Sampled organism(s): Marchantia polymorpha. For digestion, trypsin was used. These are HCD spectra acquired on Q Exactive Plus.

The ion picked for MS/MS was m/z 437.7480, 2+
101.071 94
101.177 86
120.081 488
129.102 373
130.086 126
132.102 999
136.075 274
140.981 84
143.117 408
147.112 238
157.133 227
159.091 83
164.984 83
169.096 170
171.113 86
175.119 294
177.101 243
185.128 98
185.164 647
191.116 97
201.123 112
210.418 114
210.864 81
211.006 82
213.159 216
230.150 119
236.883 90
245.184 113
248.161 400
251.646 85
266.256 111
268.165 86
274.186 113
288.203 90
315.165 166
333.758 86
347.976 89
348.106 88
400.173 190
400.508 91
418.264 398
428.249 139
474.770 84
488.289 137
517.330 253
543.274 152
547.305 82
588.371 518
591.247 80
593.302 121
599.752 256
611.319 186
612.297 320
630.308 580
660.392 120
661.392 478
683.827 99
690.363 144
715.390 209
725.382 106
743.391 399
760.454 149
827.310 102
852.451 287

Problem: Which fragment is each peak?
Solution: 132.102 [y1 +I], 245.184 [y2 +L], 315.165 [b3 +KGE], 428.249 [b4 +I], 543.274 [b5 +D], 630.308 [b6 +S], 743.391 [b7 +L], 169.096 [b2-NH3], 612.297 [b6-H2O], 725.382 [b7-H2O]

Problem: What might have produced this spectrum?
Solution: KGEIDSLI, 0.99

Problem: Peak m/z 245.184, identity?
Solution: m/z 245.184: y2, the last 2 residues (LI), charge 1+.